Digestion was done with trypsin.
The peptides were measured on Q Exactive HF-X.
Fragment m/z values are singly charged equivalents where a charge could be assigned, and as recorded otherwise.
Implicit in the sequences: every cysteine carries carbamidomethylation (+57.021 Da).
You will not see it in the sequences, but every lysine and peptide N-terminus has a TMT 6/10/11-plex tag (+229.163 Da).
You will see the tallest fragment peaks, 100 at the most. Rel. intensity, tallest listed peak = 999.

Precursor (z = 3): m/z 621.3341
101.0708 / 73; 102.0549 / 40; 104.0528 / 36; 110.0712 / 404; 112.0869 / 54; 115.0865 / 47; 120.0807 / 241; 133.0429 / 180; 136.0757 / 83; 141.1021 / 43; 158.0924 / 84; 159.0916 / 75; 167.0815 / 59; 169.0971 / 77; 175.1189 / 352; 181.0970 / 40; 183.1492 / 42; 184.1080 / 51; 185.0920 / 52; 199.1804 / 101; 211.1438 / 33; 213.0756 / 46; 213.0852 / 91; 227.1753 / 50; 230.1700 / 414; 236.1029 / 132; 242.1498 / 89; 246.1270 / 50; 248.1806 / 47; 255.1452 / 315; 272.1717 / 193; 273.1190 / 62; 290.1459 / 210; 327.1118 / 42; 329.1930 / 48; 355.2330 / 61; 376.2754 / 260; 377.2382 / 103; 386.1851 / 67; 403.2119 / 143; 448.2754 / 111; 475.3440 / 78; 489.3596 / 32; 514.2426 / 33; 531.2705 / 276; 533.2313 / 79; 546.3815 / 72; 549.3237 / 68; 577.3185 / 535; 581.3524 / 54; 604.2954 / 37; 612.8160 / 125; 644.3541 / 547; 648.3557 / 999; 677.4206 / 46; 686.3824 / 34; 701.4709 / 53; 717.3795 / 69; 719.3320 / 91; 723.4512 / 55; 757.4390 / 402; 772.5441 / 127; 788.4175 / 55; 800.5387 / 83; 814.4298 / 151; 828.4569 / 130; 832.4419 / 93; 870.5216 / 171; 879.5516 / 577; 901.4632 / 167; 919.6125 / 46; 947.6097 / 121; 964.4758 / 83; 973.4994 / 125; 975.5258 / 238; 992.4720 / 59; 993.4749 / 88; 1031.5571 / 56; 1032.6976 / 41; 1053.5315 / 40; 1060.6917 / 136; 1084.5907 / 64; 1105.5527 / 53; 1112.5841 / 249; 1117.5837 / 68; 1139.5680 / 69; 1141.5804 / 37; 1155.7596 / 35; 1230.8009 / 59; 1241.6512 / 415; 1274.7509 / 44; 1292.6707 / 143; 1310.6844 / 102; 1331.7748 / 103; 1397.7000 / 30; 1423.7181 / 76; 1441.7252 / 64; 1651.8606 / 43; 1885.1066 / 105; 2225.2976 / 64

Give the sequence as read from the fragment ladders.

Precursor m/z = 621.3341, charge = 3+, neutral mass = 1860.980 Da.

y series, read from the C-terminus, starting from water plus a proton (19.018):
y1 175.1189: +156.1011 = R
y2 272.1717: +97.0528 = P
y3 403.2119: +131.0402 = M
y4 531.2705: +128.0586 = Q
y5 644.3541: +113.0836 = L/I
y6 757.4390: +113.0849 = L/I
y7 870.5216: +113.0826 = L/I
y9 1117.5837: +247.0621 = a gap that could be C(+57.02) + S
Last y ion to whole peptide (MH+): 744.40 = an open gap

b series from the N-terminal end, starting value H+ (1.007):
b1 377.2382: +376.2309 = F with the terminal +229.16
b2 448.2754: +71.0372 = A
b3 577.3185: +129.0431 = E
b4 648.3557: +71.0372 = A
b6 832.4419: +184.0862 = a gap that could be P + S
b7 992.4720: +160.0301 = C(+57.02)
b8 1105.5527: +113.0807 = L/I

From b 648.3557, y 1117.5837 and the neutral mass: 97.06 = P
From b 832.4419, y 1117.5837 and the neutral mass: 87.03 = S

Assigned peptide FAEAPSCLIIQMPR, theoretical mass 1860.979 Da. Telling L from I takes more than these masses.

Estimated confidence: secure
Identified fragments:
* 101.0708 = imm(Q)
* 102.0549 = imm(E)
* 104.0528 = imm(M)
* 112.0869 = imm(R-NH3)
* 120.0807 = imm(F)
* 133.0429 = imm(C(cam))
* 141.1021 = internal-AP-CO
* 158.0924 = y1-NH3
* 167.0815 = internal-PS-H2O
* 169.0971 = internal-AP
* 175.1189 = y1
* 185.0920 = internal-PS
* 199.1804 = internal-LI-CO
* 227.1753 = internal-LI
* 230.1700 = tag ion
* 242.1498 = internal-IQ
* 255.1452 = y2-NH3
* 272.1717 = y2
* 355.2330 = internal-IIQ
* 377.2382 = b1
* 386.1851 = y3-NH3
* 403.2119 = y3
* 448.2754 = b2
* 514.2426 = y4-NH3
* 531.2705 = y4
* 549.3237 = a3
* 577.3185 = b3
* 644.3541 = y5
* 648.3557 = b4
* 757.4390 = y6
* 814.4298 = b6-H2O
* 832.4419 = b6
* 870.5216 = y7
* 964.4758 = a7
* 992.4720 = b7
* 1105.5527 = b8
* 1117.5837 = y9
* 1397.7000 = y12-NH3